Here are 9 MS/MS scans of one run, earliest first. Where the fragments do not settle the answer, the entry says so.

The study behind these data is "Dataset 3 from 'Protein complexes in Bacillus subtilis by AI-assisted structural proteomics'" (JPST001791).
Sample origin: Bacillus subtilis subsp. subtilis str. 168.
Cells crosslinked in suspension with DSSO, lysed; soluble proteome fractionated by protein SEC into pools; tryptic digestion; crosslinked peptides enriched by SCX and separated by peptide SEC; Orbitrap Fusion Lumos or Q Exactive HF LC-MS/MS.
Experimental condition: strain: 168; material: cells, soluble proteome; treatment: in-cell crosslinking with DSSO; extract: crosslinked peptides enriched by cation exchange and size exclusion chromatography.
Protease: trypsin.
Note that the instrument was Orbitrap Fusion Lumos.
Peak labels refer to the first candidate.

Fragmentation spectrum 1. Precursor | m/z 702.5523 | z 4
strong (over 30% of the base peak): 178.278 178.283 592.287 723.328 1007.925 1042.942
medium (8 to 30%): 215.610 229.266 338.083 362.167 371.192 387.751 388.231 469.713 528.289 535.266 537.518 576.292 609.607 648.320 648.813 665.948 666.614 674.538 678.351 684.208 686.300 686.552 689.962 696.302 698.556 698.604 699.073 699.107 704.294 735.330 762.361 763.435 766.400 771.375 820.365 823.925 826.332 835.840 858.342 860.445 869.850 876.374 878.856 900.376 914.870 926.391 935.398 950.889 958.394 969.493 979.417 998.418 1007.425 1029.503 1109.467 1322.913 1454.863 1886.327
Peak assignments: 362.167: y7 2+; 388.231: y4; 469.713: y10 2+; 528.289: y6-CH4SO; 535.266: y5; 592.287: y6; 686.552: precursor-CH4SO 4+; 723.328: y7; 826.332: b15-H2O 2+; 869.850: b16-H2O 2+; 878.856: b16 2+; 926.391: b17-H2O 2+; 935.398: b17 2+; 998.418: b19-H2O 2+; 1007.425: b19 2+; 1007.925: b19 2+ M+1; 1042.942: b20 2+
Top hit: SESEHDVWETGHSSTSLSGAMGM(+15.99)AAAR, probability 0.85; or SESEHDVWETGHSSTSLSGAM(+15.99)GMAAAR, probability 0.05
PTMs: oxidation on M23
Measured neutral mass: 2806.180 Da

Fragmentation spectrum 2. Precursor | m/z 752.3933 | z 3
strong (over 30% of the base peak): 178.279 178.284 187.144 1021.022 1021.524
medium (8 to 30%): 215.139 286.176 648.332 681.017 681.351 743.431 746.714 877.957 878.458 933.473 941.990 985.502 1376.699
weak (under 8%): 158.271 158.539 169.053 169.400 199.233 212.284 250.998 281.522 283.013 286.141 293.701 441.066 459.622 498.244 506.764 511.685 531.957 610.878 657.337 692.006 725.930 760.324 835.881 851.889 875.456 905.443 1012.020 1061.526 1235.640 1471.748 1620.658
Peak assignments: 187.144: a2; 215.139: b2; 286.141: int. AVD; 286.176: b3; 657.337: y18 3+; 681.017: y19 3+; 681.351: y19 3+ M+1; 743.431: y6; 746.714: precursor-NH3 3+; 877.957: y16 2+; 878.458: y16 2+ M+1; 933.473: b10-NH3; 941.990: y17 2+; 985.502: y18 2+; 1012.020: y19-H2O 2+; 1021.022: y19 2+; 1021.524: y19 2+ M+1; 1235.640: b13; 1376.699: y12
Top hit: TLASQGAHIAAVDYNPEKLEK, probability 0.90
PTMs: none
Measured neutral mass: 2254.158 Da

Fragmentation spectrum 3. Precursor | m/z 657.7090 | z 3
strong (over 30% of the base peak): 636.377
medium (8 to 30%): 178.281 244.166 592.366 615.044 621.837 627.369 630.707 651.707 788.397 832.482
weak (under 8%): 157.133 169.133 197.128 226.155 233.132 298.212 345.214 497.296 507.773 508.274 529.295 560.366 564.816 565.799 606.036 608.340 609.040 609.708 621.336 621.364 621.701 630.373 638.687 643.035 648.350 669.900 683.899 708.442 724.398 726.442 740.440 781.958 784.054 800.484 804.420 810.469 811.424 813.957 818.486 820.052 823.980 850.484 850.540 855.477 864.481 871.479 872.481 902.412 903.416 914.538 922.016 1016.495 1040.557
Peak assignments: 197.128: b2-CH4SO; 226.155: y2-H2O; 233.132: a2; 244.166: y2; 345.214: y3; 529.295: b8 2+; 560.366: y10-CH4SO 2+; 592.366: y10 2+; 636.377: precursor-CH4SO 3+; 651.707: precursor-H2O 3+; 683.899: b11 2+; 724.398: b6-CH4SO; 740.440: b12 2+; 788.397: b6; 813.957: b13 2+; 850.540: y8-CH4SO; 855.477: b14-H2O 2+; 864.481: b14 2+; 914.538: y8; 1040.557: b8-NH3
Top hit: M(+15.99)LLREEIRPLVIM(+15.99)TPK, probability 0.90
PTMs: oxidation on M1 and oxidation on M13
Measured neutral mass: 1970.105 Da

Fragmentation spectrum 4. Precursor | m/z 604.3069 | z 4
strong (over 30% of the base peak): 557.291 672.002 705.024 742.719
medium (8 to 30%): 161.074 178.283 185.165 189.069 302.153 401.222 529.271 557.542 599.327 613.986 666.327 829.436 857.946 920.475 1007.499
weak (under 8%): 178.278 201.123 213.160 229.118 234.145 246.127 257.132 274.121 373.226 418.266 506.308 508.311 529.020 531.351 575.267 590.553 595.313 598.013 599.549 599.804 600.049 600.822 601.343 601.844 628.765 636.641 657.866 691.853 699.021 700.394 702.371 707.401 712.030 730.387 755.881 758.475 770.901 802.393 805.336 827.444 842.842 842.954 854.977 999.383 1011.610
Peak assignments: 161.074: a2; 185.165: int. IV-CO; 189.069: b2; 201.123: y4-NH3 2+; 213.160: int. IV; 234.145: y2; 246.127: int. VC[+71.0371]-CO; 274.121: int. VC[+71.0371]; 302.153: b3; 373.226: a4; 401.222: b4; 418.266: y4; 508.311: y9 2+; 529.020: y19 4+; 529.271: y19 4+ M+1; 531.351: y5; 557.291: y20 4+; 557.542: y20 4+ M+1; 575.267: b5; 599.804: precursor-H2O 4+; 600.049: precursor-NH3 4+; 601.343: y11 2+; 601.844: y11 2+ M+1; 613.986: y17 3+; 672.002: y18 3+; 702.371: y13 2+; 705.024: y19 3+; 742.719: y20 3+; 758.475: y7; 770.901: y14 2+; 827.444: y15 2+; 920.475: y17 2+; 1007.499: y18 2+
Top hit: GMIVC[+71.0371]GELHSDADKENIIALSK, probability 0.90
Measured neutral mass: 2413.198 Da

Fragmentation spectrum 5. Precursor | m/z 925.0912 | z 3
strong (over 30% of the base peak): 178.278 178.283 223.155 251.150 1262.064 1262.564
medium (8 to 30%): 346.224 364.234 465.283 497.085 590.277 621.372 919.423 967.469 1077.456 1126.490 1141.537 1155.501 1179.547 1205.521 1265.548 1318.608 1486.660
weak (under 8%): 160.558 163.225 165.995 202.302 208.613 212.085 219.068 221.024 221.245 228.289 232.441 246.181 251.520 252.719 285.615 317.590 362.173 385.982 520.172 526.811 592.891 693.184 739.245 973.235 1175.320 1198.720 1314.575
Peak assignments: 223.155: a2; 246.181: y2; 251.150: b2; 346.224: b3-H2O; 364.234: b3; 465.283: b4; 520.172: int. C[+71.0371]ETD; 590.277: y9 2+; 621.372: b6; 919.423: precursor-NH3 3+; 967.469: y7; 1126.490: b19 2+; 1179.547: y9; 1205.521: y20 2+; 1262.064: y21 2+; 1262.564: y21 2+ M+1; 1318.608: y22 2+; 1486.660: y12
Top hit: HIITGVC[+71.0371]ETDFSGYPDC[+71.0371]RDEFVK, probability 0.90
Measured neutral mass: 2772.252 Da

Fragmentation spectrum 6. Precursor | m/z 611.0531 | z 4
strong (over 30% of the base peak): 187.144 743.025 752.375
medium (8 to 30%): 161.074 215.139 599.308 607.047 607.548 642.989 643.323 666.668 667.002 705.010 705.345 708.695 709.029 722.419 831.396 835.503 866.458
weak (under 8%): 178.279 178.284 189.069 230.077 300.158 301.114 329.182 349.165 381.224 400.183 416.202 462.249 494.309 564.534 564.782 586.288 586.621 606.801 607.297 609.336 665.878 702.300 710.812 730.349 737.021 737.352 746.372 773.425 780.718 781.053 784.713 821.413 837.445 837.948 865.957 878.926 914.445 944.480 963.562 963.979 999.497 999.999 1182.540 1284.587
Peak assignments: 187.144: a2; 215.139: b2; 230.077: int. ND; 300.158: y4 2+; 301.114: int. NDA; 329.182: b3; 349.165: y2; 400.183: int. NDAV; 416.202: y6 2+; 462.249: y3; 586.288: y14 3+; 586.621: y14 3+ M+1; 599.308: y4; 606.801: precursor-NH3 4+; 607.047: precursor-NH3 4+ M+1; 607.297: precursor-NH3 4+ M+2; 607.548: precursor-NH3 4+ M+3; 642.989: y16 3+; 643.323: y16 3+ M+1; 666.668: y17 3+; 667.002: y17 3+ M+1; 705.010: y18 3+; 705.345: y18 3+ M+1; 730.349: y5; 743.025: y19 3+; 780.718: y20 3+; 781.053: y20 3+ M+1; 821.413: y13 2+; 831.396: y6; 878.926: y14 2+; 914.445: y15 2+; 944.480: y7; 963.979: y16 2+; 999.497: y17 2+; 999.999: y17 2+ M+1
Top hit: TINDAVADRPDDLTITMHIC[+71.0371]R, probability 0.90
Measured neutral mass: 2440.183 Da

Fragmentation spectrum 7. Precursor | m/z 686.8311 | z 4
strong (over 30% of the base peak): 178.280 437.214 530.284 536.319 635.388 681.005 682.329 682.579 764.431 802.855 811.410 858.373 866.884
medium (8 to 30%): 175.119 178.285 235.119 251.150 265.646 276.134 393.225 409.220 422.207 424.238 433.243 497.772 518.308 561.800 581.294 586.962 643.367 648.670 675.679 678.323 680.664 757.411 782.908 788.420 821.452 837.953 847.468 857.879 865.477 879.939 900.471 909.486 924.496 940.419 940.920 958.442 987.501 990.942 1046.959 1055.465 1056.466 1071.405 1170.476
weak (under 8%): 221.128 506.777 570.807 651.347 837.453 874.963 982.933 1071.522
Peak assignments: 251.150: b2; 276.134: int. FQ; 422.207: y4; 424.238: b8-H2O 2+; 433.243: b8 2+; 497.772: b9-H2O 2+; 506.777: b9 2+; 518.308: b5-H2O; 536.319: b5; 561.800: b10-H2O 2+; 570.807: b10 2+; 635.388: b6; 682.329: precursor-H2O 4+; 682.579: precursor-NH3 4+; 764.431: b7; 802.855: y13 2+; 837.453: b15 2+; 837.953: b15 2+ M+1; 847.468: b8-H2O; 857.879: y14-H2O 2+; 858.373: y14-NH3 2+; 865.477: b8; 866.884: y14 2+; 940.419: y15 2+; 940.920: y15 2+ M+1; 990.942: y16 2+; 1046.959: y17-NH3 2+; 1055.465: y17 2+; 1071.405: y8; 1170.476: y9
Top hit: HLITAVETFQPTHVVC[+71.0371]C[+71.0371]WDMGSK, probability 0.90
Measured neutral mass: 2743.295 Da

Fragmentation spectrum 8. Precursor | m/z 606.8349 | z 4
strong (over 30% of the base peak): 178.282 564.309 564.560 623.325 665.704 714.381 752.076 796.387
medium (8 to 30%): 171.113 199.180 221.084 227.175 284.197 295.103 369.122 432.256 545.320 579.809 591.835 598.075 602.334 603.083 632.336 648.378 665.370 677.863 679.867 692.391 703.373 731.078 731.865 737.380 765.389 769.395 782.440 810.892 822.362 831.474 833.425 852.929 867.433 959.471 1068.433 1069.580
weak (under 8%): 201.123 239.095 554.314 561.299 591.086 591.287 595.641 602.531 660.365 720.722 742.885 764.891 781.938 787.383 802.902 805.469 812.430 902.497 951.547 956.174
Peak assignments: 171.113: b2; 284.197: b3; 564.309: y21 4+; 564.560: y21 4+ M+1; 591.835: y10 2+; 602.334: precursor-H2O 4+; 648.378: y11 2+; 665.370: y19 3+; 714.381: y20 3+; 752.076: y21 3+; 1069.580: y9
Top hit: GLLM(+15.99)GARGNSGVILSQLFRGFSK, probability 0.90
PTMs: oxidation on M4
Measured neutral mass: 2423.310 Da

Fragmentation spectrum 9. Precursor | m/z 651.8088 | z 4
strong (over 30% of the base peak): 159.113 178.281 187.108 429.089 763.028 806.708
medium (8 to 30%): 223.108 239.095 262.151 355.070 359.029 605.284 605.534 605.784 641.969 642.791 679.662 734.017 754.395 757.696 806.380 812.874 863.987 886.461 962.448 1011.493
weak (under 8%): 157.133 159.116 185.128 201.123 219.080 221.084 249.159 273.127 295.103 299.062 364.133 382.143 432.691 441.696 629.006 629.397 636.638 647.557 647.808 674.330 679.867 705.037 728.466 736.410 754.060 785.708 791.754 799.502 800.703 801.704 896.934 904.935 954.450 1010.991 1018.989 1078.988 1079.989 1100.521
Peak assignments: 159.113: a2; 187.108: b2; 262.151: y2; 364.133: int. MSY-H2O; 382.143: int. MSY; 605.284: y20 4+; 605.534: y20 4+ M+1; 605.784: y20 4+ M+2; 641.969: y16 3+; 647.557: precursor-NH3 4+; 647.808: precursor-NH3 4+ M+1; 679.662: y17 3+; 734.017: y18 3+; 763.028: y19 3+; 806.708: y20 3+; 812.874: y13 2+; 904.935: y15 2+; 962.448: y16 2+; 1018.989: y17 2+; 1100.521: y18 2+
Top hit: SVMSYIDAINLAM(+15.99)KEEMERDSR, probability 0.50; or SVMSYIDAINLAMKEEM(+15.99)ERDSR, probability 0.40
Measured neutral mass: 2603.206 Da